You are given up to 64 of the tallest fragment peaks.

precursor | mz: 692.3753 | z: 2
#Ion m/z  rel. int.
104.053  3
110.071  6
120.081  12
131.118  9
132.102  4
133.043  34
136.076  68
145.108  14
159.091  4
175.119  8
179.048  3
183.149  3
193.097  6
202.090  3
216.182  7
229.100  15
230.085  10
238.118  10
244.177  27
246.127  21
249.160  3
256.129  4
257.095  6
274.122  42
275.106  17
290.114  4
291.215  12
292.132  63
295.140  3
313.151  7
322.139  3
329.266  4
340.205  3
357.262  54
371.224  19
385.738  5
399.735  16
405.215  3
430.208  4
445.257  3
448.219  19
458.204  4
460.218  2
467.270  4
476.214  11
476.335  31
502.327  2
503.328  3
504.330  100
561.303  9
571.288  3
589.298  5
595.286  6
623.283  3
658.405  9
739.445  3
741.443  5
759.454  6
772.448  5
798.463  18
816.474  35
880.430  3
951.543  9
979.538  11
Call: (itraq4)-VIFPGTGYLC(cam)L (confidence 0.99)
Mods: an iTRAQ 4-plex tag on the N-terminus and carbamidomethylation on C10; Elemental formula: C63[13C]3H102N13[15N]O16S; Theoretical neutral mass: 1382.7390 Da; Explained intensity: 70%; Protein: Fatty acid synthase (Fasn, P19096); Organism: Mus musculus; Precursor neutral mass: 1382.736 Da; Cleavage: one end was not made by the enzyme; Order taken from the database: P4-G5
Matched peaks: 120.08 immonium F, 132.10 y1, 133.04 immonium C(cam), 136.08 immonium Y, 145.11 whole tag, 216.18 a1, 238.12 int PGT-18, 244.18 b1, 256.13 int PGT, 274.12 y2-18, 292.13 y2, 313.15 int PGTG, 322.14 int TGY, 329.27 a2, 357.26 b2, 405.22 y3, 476.21 int PGTGY, 476.34 a3, 504.33 b3, 589.30 int PGTGYL, 658.41 b5, 741.44 b6-18, 759.45 b6, 798.46 b7-18, 816.47 b7, 880.43 y8, 951.54 a8, 979.54 b8

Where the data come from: Taxonomy: Mus musculus. Experimental condition: material: sperm; itraq mix: Cmtm4 knockout and wild type. Protease: trypsin. The instrument was Q Exactive.